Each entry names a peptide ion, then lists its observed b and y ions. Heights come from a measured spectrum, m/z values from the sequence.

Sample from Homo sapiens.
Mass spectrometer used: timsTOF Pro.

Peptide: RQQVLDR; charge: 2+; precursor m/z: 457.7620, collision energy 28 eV
[285.17,287] b2
[403.23,425] y3
[413.23,838] b3
[502.30,192] y4
[512.29,1000] b4
[625.38,509] b5
[630.36,599] y5
[740.40,569] b6
[758.42,599] y6

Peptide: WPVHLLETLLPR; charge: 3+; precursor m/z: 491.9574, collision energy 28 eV
[272.17,690] y2
[317.18,496] b5 2+
[385.26,655] y3
[498.34,850] y4
[520.27,850] b4
[546.33,584] y9 2+
[599.39,1000] y5
[633.35,460] b5
[644.39,195] y11 2+
[728.43,841] y6
[746.43,292] b6
[841.51,469] y7
[954.60,761] y8

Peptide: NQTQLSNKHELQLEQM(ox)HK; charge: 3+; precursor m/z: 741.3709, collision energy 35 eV
[243.11,337] b2
[344.16,321] b3
[401.20,378] y6 2+
[472.22,295] b4
[521.77,383] y8 2+
[526.27,223] b9 2+
[559.27,311] y4
[585.30,285] b5
[586.29,290] y9 2+
[590.79,471] b10 2+
[647.33,301] b11 2+
[654.82,254] y10 2+
[688.31,357] y5
[711.36,347] b12 2+
[767.90,140] b13 2+
[775.89,238] y12 2+
[801.39,306] y6
[819.41,1000] y13 2+
[875.95,394] y14 2+
[929.45,57] y7
[939.98,244] y15 2+
[969.97,466] b16 2+
[990.50,326] y16 2+
[1042.54,275] y8
[1051.53,404] b9
[1054.53,295] y17 2+
[1171.58,155] y9

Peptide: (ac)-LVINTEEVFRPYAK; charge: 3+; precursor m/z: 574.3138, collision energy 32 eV
[255.17,422] b2
[381.21,526] y3
[478.27,437] y4
[583.34,667] b5
[620.32,755] y10 2+
[634.37,407] y5
[677.34,526] y11 2+
[733.89,1000] y12 2+
[781.44,607] y6
[841.43,467] b7
[880.50,363] y7
[1009.55,570] y8
[1138.59,304] y9
[1239.64,348] y10

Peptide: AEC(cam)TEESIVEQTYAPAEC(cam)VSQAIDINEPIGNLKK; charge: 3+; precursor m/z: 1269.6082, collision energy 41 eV
[591.21,633] b5
[620.85,544] y11 2+
[720.25,405] b6
[920.37,722] b8
[1014.53,633] y18 2+
[1019.43,456] b9
[1050.04,329] y19 2+
[1098.57,874] y20 2+
[1134.09,1000] y21 2+
[1148.48,684] b10
[1276.54,405] b11
[1330.17,747] y24 2+
[1394.69,139] y25 2+
[1540.65,570] b13

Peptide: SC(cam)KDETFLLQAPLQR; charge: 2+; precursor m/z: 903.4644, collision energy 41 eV
[248.07,465] b2
[303.18,1000] y2
[376.16,257] b3
[416.26,327] y3
[491.19,564] b4
[513.31,693] y4
[584.35,673] y5
[620.23,317] b5
[712.41,713] y6
[721.28,634] b6
[825.49,713] y7
[868.35,257] b7
[938.58,228] y8
[981.43,436] b8
[1085.65,277] y9
[1094.52,99] b9
[1186.69,555] y10
[1222.58,931] b10
[1293.61,99] b11
[1315.74,456] y11
[1430.76,218] y12

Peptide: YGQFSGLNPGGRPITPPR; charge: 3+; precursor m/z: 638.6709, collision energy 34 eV
[221.09,198] b2
[272.17,354] y2
[349.15,521] b3
[369.22,354] y3
[470.27,261] y4
[475.78,319] y9 2+
[496.22,109] b4
[524.31,1000] y10 2+
[581.33,288] y11 2+
[583.36,315] y5
[637.87,105] y12 2+
[666.38,525] y13 2+
[680.41,280] y6
[709.90,903] y14 2+
[753.36,237] b7
[783.43,533] y15 2+
[847.46,401] y16 2+
[867.40,43] b8
[870.45,117] b17 2+
[875.97,412] y17 2+

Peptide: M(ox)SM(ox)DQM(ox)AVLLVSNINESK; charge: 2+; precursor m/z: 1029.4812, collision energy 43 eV
[234.14,829] y2
[382.11,526] b3
[477.23,631] y4
[497.14,1000] b4
[625.20,658] b5
[772.23,382] b6
[791.39,763] y7
[890.46,145] y8
[942.34,724] b8
[1055.42,329] b9
[1116.63,855] y10
[1168.50,316] b10
[1267.57,355] b11

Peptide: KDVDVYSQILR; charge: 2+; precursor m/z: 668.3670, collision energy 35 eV
[244.13,204] b2
[288.20,197] y2
[343.20,538] b3
[401.29,122] y3
[458.22,258] b4
[529.35,186] y4
[557.29,362] b5
[616.38,645] y5
[720.36,194] b6
[779.44,1000] y6
[807.39,133] b7
[878.51,391] y7
[935.45,79] b8
[993.54,283] y8
[1048.53,129] b9
[1092.60,613] y9
[1161.61,183] b10
[1207.63,143] y10